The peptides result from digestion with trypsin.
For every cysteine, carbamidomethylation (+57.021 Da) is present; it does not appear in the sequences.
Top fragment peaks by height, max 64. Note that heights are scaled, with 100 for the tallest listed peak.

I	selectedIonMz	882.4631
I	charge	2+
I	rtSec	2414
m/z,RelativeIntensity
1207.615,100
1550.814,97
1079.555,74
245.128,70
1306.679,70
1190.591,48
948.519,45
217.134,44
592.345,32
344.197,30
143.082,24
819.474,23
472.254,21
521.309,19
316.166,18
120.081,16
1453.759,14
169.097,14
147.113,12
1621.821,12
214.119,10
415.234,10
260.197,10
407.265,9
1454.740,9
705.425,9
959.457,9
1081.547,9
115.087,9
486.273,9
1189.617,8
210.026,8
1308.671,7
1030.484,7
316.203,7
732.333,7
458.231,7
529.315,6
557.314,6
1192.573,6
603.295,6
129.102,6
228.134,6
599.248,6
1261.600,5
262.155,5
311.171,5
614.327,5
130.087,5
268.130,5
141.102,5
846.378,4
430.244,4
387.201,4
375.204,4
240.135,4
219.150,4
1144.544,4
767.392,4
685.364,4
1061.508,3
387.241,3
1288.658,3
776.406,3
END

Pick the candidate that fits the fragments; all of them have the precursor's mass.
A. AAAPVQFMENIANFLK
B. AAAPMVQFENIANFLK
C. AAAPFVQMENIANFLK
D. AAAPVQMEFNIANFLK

C, AAAPFVQMENIANFLK.

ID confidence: 99%
Fragment assignments: 115.087 [a2], 120.081 [immonium F], 129.102 [y1-H2O], 130.087 [y1-NH3], 141.102 [int. AP-CO], 143.082 [b2], 147.113 [y1], 169.097 [int. AP], 214.119 [b3], 217.134 [int. PF-CO], 228.134 [int. VQ], 240.135 [int. AAP], 245.128 [int. PF], 260.197 [y2], 311.171 [b4], 316.166 [int. APF], 344.197 [int. PFV], 375.204 [int. FVQ], 387.201 [int. AAPF], 407.265 [y3], 415.234 [int. APFV], 472.254 [int. PFVQ], 521.309 [y4], 529.315 [a6], 557.314 [b6], 592.345 [y5], 603.295 [int. PFVQM], 685.364 [b7], 705.425 [y6], 732.333 [int. PFVQME], 767.392 [y13-NH3²⁺], 819.474 [y7], 948.519 [y8], 1079.555 [y9], 1190.591 [y10-NH3], 1207.615 [y10], 1306.679 [y11], 1453.759 [y12], 1550.814 [y13]